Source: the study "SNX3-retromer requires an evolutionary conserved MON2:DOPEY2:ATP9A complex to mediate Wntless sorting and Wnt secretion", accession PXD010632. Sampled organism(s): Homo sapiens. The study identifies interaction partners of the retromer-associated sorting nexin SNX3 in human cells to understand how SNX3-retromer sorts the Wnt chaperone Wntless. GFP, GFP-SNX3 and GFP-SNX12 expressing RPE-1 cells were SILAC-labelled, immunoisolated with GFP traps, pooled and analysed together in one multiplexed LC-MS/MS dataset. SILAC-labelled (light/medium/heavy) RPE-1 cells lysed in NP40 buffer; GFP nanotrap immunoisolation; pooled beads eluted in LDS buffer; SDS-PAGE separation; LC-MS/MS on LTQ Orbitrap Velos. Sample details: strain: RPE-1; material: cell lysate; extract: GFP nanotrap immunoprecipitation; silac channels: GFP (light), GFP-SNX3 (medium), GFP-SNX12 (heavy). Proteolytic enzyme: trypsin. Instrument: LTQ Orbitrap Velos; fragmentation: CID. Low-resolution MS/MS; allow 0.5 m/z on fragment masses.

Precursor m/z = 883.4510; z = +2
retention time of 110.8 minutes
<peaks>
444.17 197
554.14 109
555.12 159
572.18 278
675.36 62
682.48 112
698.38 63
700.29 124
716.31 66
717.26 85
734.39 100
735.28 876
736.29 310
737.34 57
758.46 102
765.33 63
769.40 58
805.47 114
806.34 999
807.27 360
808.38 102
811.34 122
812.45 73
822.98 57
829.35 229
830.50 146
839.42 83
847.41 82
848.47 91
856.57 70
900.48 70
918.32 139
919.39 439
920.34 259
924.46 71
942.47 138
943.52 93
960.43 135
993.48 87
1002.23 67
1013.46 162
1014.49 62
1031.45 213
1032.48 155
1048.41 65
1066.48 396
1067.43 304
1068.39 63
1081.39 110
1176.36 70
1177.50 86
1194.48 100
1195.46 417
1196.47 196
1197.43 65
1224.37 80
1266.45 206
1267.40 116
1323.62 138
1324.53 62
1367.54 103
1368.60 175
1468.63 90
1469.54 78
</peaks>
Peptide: LALTTAEFLAYQC[+57.0215]EK[+8.0142] 99%
Calculated mass: 1764.8848 Da; Precursor error: +1.5 ppm; Explained intensity: 75%; Backbone bonds with an ion: 10 of 14; Measured neutral mass: 1764.887 Da; Order taken from the database: L1-L3, C13-K15
Identified fragments: 444.17 y3, 554.14 y4-H2O, 555.12 y4-NH3, 572.18 y4, 675.36 y11-H2O++, 700.29 b7, 717.26 y5-H2O, 735.28 y5, 736.29 y5 13C, 806.34 y6, 807.27 y6 13C, 829.35 b8-H2O, 830.50 b8-H2O 13C, 847.41 b8, 919.39 y7, 920.34 y7 13C, 942.47 b9-H2O, 943.52 b9-H2O 13C, 960.43 b9, 1013.46 b10-H2O, 1031.45 b10, 1032.48 b10 13C, 1048.41 y8-H2O, 1066.48 y8, 1067.43 y8 13C, 1177.50 y9-H2O, 1194.48 b11, 1195.46 y9, 1196.47 y9 13C, 1266.45 y10, 1267.40 y10 13C, 1367.54 y11, 1468.63 y12, 1469.54 y12 13C